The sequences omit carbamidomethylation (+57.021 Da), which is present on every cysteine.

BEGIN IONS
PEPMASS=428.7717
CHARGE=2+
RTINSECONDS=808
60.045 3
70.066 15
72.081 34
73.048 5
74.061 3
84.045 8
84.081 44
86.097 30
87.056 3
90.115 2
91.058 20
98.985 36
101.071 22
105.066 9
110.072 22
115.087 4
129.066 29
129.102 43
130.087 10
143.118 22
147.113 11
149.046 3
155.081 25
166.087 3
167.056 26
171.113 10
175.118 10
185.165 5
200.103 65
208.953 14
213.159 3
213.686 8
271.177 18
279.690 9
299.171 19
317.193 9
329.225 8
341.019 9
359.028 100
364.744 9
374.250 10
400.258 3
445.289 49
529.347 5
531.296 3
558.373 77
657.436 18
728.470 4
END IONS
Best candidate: GAAVIAARK - very strong
Modifications: none; Monoisotopic mass: 855.5290 Da; Precursor mass error: -0.2 ppm; Bonds covered: 7 of 8; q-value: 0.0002; Observed mass: 855.529 Da; Order taken from the database: A7-R8
Matched peaks:
147.113 y1
374.250 y3
445.289 y4
558.373 y5
279.690 y5²⁺
657.436 y6
329.225 y6²⁺
728.470 y7
364.744 y7²⁺
400.258 y8²⁺
129.066 b2
200.103 b3
299.171 b4
129.102 y1-H2O
130.087 y1-NH3
271.177 y5-NH3²⁺
101.071 a2
143.118 internal-AV-CO
171.113 internal-AV
185.165 internal-VI-CO
213.159 internal-VI
72.081 imm V
84.081 imm K-NH3
86.097 imm L/I

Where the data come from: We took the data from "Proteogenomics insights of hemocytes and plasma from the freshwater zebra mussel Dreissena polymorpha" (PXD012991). Source organism: Dreissena polymorpha. Peptides were generated by digestion with trypsin. Instrument = Q Exactive.